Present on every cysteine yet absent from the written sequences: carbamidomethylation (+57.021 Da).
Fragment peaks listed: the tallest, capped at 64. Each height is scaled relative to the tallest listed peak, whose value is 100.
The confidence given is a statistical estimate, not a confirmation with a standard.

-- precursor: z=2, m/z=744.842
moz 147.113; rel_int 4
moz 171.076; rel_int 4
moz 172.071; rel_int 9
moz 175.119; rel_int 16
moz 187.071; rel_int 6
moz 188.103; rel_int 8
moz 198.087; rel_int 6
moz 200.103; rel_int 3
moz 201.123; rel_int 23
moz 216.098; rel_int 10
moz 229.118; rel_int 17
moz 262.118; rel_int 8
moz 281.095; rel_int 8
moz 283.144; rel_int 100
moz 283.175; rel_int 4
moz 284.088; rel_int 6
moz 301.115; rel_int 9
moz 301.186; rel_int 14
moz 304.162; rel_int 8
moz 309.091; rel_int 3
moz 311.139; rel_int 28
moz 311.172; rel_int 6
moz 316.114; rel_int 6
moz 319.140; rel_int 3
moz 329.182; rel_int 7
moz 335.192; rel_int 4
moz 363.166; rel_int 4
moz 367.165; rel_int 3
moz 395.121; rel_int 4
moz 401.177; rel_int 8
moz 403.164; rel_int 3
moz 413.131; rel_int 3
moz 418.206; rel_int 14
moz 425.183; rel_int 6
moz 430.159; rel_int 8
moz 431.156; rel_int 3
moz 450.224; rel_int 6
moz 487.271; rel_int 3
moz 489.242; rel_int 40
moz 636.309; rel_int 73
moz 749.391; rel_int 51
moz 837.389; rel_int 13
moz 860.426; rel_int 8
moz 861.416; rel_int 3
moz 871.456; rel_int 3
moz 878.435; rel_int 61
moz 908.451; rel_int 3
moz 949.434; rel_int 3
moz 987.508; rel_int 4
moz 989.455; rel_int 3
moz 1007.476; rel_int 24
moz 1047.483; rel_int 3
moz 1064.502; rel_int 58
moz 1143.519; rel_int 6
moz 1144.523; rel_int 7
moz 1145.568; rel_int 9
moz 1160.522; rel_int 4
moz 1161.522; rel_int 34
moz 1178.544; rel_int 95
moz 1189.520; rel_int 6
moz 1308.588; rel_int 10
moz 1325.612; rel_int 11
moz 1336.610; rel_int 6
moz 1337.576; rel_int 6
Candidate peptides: {"YFNGEELFANER": "99%"}
Modified residues: none | Theoretical neutral mass: 1487.6681 Da | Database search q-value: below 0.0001 | Source protein: Cytochrome C biogenesis protein (B9G79_10845, A0A1Z3N992) | Position in protein: 100-111 | Measured neutral mass: 1487.669 Da
Peak labels:
- 172.071: NG internal
- 175.119: y1
- 187.071: GE internal
- 262.118: FN internal
- 283.144: a2
- 301.115: NGE internal
- 304.162: y2
- 311.139: b2
- 316.114: GEE internal
- 319.140: FNG internal
- 401.177: y3-NH3
- 418.206: y3
- 425.183: b3
- 430.159: NGEE internal
- 489.242: y4
- 636.309: y5
- 749.391: y6
- 860.426: y7-H2O
- 861.416: y7-NH3
- 878.435: y7
- 1007.476: y8
- 1047.483: y9-NH3
- 1064.502: y9
- 1160.522: y10-H2O
- 1161.522: y10-NH3
- 1178.544: y10
- 1308.588: y11-NH3
- 1325.612: y11

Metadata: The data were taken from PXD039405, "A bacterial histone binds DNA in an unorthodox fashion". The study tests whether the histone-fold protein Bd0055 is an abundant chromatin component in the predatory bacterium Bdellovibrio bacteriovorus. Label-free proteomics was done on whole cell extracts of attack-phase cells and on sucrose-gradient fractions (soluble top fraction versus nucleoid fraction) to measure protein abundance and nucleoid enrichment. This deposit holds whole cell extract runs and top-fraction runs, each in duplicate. The sample: organism: Bdellovibrio bacteriovorus; material: cells; extract: whole cell extract; method: Q Exactive, HCD, 120 min gradient. Enzymatic digestion was performed using trypsin. Fragmentation was done with HCD.